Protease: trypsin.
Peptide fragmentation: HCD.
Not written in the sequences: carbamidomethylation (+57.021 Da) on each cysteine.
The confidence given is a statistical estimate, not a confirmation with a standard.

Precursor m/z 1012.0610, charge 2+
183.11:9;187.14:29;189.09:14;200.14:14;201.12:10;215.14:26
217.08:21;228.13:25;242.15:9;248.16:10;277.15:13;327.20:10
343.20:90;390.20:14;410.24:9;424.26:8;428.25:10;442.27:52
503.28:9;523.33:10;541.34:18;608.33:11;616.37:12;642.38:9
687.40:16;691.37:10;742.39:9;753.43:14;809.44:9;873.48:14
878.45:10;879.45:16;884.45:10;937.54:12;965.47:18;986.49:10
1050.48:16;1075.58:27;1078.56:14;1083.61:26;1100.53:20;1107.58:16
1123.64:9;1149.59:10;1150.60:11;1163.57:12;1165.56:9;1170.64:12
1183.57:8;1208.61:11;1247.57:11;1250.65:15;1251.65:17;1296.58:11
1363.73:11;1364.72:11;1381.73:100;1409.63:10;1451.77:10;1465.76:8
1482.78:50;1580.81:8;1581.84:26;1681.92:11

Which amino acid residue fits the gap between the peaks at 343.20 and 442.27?
Taking the difference yields 99.07, in agreement with valine (V), residue mass 99.07.

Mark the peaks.
* 390.20 = y3 +DQK
* 503.28 = y4 +L
* 616.37 = y5 +L
* 687.40 = y6 +A
* 873.48 = y8 +GE
* 1083.61 = y10 +PL
* 1170.64 = y11 +S
* 1381.73 = y13 +PN
* 691.37 = y13(2+)
* 1482.78 = y14 +T
* 1581.84 = y15 +V
* 215.14 = b2 +TI
* 343.20 = b3 +Q
* 442.27 = b4 +V
* 541.34 = b5 +V
* 642.38 = b6 +T
* 1363.73 = y13-H2O
* 1364.72 = y13-NH3
* 1465.76 = y14-NH3
* 424.26 = b4-H2O
* 523.33 = b5-H2O
* 187.14 = a2
* 183.11 = int VT-H2O
* 200.14 = int QV-CO
* 201.12 = int VT
* 228.13 = int QV
* 242.15 = int IQ
* 327.20 = int QVV
* 428.25 = int QVVT

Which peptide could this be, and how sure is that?
- TIQVVTPNSPLGEALLDQK (confidence 99%)

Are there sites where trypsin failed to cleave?
No missed cleavages.

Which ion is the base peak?
Ion: y13. m/z: 1381.73. Corresponds to the last 13 residues (PNSPLGEALLDQK), charge 1+.

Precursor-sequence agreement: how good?
Compared with the calculated m/z (1012.0571), the error amounts to +3.8 ppm.

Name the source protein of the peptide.
Transcription elongation factor GreA/GreB C-terminal domain-containing protein (Bd3631, Q6MHB9, Bdellovibrio bacteriovorus), residues 119 to 137.